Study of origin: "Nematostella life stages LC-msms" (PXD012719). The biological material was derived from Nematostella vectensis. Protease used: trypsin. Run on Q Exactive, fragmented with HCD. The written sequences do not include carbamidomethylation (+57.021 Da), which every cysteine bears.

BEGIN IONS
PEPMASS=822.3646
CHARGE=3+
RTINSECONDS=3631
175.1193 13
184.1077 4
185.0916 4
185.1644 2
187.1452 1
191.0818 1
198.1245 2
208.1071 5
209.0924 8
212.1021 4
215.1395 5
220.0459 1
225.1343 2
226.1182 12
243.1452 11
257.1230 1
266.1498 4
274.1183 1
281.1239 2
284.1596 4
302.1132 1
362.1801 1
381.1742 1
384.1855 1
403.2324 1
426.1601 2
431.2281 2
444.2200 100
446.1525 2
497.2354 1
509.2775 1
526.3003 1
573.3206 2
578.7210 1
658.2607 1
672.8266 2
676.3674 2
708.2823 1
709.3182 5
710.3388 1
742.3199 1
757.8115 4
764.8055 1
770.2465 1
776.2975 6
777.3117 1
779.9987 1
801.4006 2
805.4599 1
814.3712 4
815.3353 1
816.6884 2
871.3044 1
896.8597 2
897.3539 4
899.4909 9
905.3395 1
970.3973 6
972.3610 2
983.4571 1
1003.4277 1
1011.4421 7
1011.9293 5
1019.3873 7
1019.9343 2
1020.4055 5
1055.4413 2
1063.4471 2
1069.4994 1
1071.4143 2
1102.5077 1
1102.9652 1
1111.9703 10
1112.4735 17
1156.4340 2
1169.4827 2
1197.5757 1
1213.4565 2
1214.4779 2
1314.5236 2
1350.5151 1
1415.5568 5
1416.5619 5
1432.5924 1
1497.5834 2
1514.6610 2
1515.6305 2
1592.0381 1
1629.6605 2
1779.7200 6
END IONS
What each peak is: y1 (175.1193), internal-NP-CO (184.1077), internal-PS (185.0916), internal-NP (212.1021), b2-H2O (225.1343), b2-NH3 (226.1182), b2 (243.1452), internal-PSV-H2O (266.1498), internal-PSV (284.1596), internal-PSVF (431.2281), y4 (444.2200), internal-SVFY (497.2354), b5-NH3 (509.2775), b5 (526.3003), y10^2 (578.7210), y13^2 (708.2823), internal-PSVFYD (709.3182), y14^2 (757.8115), y7 (776.2975), y15^2 (815.3353), p-NH3^3 (816.6884), y16^2 (896.8597), y16^2 isotope (897.3539), y8 (905.3395), y17^2 (970.3973), b18^2 (1011.4421), y9 (1019.3873), y18^2 (1019.9343), y19^2 (1063.4471), y20-H2O^2 (1102.9652), y20^2 (1111.9703), y20^2 isotope (1112.4735), y10 (1156.4340), y11 (1213.4565), y12 (1314.5236), y13 (1415.5568), y13 isotope (1416.5619), y14-NH3 (1497.5834), y15 (1629.6605)
Peptide call: KNPSVFYDVTTGHNEGCDPGDR - 99%
Calculated monoisotopic mass: 2464.0714 Da; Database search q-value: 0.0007; Protein match: Tripeptidyl-peptidase 1 (NEMVEDRAFT_v1g242624, A7S3J9); Position in protein: 527-548; Organism: Nematostella vectensis; Observed mass: 2464.072 Da; Cleavage: one end was not made by the enzyme